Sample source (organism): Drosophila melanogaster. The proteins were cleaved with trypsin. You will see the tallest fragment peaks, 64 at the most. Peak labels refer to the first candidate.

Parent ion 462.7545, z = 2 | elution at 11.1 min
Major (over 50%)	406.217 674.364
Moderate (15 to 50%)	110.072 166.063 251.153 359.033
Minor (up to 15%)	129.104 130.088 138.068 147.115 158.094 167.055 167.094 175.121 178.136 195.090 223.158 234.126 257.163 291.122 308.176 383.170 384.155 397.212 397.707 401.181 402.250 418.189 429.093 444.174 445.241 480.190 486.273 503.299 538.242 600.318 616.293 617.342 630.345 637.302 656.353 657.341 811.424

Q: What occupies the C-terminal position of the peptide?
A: R, arginine.

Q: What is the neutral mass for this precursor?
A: The value is 923.494 Da, the product of (m/z − 1.00728) and 2.

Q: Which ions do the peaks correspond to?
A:
110.07	immonium H
158.09	y1-17
167.09	internal HG-28
175.12	y1
195.09	internal HG
223.16	a2
251.15	b2
257.16	y2-17
308.18	b3
397.21	y8-18^2
397.71	y8-17^2
402.25	y4
406.22	y8^2
486.27	y5-17
503.30	y5
600.32	y6-17
617.34	y6
656.35	y7-18
657.34	y7-17
674.36	y7
811.42	y8

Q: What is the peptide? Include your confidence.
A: IHGNTGAVR, 0.99

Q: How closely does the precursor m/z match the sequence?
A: Error +0.8 ppm vs. calculated m/z 462.7541.

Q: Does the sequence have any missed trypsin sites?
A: None.